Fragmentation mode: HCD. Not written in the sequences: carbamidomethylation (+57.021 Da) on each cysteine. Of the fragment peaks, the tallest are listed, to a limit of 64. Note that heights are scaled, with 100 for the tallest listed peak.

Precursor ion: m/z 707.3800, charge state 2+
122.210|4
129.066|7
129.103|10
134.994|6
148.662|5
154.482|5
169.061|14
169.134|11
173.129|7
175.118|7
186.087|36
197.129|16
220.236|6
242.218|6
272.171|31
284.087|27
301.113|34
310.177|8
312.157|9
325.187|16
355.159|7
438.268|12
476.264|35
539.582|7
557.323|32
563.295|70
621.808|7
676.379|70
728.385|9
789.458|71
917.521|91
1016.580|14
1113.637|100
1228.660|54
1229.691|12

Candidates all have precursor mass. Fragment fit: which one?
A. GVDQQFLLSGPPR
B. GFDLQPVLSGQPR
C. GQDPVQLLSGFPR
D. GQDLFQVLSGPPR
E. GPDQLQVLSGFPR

C, sequence GQDPVQLLSGFPR. b and y ions matched to peaks: 2 for A, 2 for B, 13 for C, 7 for D and 6 for E.

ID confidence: 0.99
Assignments:
mz,ion
169.06,b2-17
169.13,PV-28 internal
175.12,y1
186.09,b2
197.13,PV internal
272.17,y2
284.09,b3-17
301.11,b3
312.16,DPV internal
325.19,PVQ internal
438.27,PVQL internal
476.26,y4
557.32,y10^2+
563.30,y5
676.38,y6
789.46,y7
917.52,y8
1016.58,y9
1113.64,y10
1228.66,y11